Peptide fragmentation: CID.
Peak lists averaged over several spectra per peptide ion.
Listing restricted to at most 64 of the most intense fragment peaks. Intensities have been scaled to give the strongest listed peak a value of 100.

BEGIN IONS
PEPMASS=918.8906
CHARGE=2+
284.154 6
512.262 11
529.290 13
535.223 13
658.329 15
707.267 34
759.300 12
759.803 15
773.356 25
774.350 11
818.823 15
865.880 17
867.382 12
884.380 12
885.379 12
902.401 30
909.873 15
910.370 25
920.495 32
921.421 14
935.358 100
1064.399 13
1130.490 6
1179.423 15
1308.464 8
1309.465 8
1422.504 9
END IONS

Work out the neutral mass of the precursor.
A neutral mass of 1835.767 Da follows from (m/z − 1.00728) × 2.

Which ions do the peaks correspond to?
y4 (535.223) | y6 (707.267) | y8 (935.358) | y9 (1064.399) | y10 (1179.423) | y11 (1308.464) | y12 (1422.504) | y14++ (818.823) | b5 (529.290) | b6 (658.329) | b7 (773.356) | b8 (902.401) | b10 (1130.490) | y13-H2O++ (759.300) | b3-H2O (284.154) | b5-NH3 (512.262) | b8-H2O (884.380) | b8-NH3 (885.379) | parent-H2O++ (909.873) | parent-NH3++ (910.370) | y13-H2O++ iso1 (759.803) | b7 iso1 (774.350) | y11 iso1 (1309.465)

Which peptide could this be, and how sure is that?
LSTLNEDEPMGDDNMR
Chance of being right: 0.99
Close rivals: none close

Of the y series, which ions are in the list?
y4, y6, y8, y9, y10, y11, y12 and y14.